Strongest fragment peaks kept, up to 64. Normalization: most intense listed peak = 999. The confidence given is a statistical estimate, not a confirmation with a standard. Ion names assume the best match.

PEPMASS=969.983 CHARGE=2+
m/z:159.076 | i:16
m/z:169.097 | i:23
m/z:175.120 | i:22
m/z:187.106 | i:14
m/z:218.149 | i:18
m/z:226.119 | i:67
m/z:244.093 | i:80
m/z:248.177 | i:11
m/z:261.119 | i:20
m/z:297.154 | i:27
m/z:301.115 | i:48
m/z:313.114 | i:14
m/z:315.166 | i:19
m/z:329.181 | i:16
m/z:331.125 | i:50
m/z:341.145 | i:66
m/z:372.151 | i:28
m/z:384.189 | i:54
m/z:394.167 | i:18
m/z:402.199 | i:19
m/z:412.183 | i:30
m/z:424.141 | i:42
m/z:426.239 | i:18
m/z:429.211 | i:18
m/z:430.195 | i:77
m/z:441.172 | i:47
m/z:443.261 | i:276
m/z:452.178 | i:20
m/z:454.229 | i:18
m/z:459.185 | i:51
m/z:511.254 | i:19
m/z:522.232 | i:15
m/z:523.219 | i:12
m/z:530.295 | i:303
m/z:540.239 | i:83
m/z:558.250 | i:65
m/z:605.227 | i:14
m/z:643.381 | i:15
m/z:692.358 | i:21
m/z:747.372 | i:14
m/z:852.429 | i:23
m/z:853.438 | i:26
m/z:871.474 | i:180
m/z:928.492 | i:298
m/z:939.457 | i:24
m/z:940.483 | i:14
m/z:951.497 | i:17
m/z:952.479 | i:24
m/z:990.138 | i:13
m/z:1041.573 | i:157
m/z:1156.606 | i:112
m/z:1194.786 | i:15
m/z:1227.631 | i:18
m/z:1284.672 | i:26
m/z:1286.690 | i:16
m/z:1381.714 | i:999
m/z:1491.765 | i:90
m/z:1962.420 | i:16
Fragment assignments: 159.076: int. SA, 169.097: b2-H2O, 187.106: b2, 218.149: y2, 226.119: int. QP, 244.093: int. DQ, 297.154: b4-H2O, 301.115: int. GDQ, 315.166: b4, 329.181: y3-NH3, 331.125: int. SAGD, 341.145: int. DQP, 372.151: int. AGDQ, 384.189: int. SPQA, 402.199: a5, 412.183: b5-H2O, 426.239: y4-NH3, 430.195: b5, 443.261: y4, 454.229: int. PGADL, 511.254: int. PGADLG, 530.295: y5, 540.239: b6-H2O, 558.250: b6, 643.381: y6, 871.474: y8, 928.492: y9, 1041.573: y10, 1156.606: y11, 1227.631: y12, 1284.672: y13, 1381.714: y14, 1491.765: y15-H2O
Possible identities:
1. VSAGDQPGADLGPMISPQAK	confident
Molecular formula: C82H135N23O29S; Theoretical neutral mass: 1937.9517 Da; Matched intensity: 86%; Bond coverage: 14 of 19; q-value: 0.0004; From protein: methylmalonate-semialdehyde dehydrogenase (CoA acylating) (NEMVEDRAFT_v1g177644, A7RGP1); Residues: 341-360; Protein's organism: Nematostella vectensis; Order not shown by the fragments: V1-S2, A3-G4, P13-M14, P17-Q18, A19-K20

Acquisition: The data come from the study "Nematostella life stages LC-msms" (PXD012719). Taxonomy: Nematostella vectensis. The digest was prepared with trypsin. The mass spectrometer used for acquisition was Q Exactive. Note that fragments of known charge are reported as if singly charged.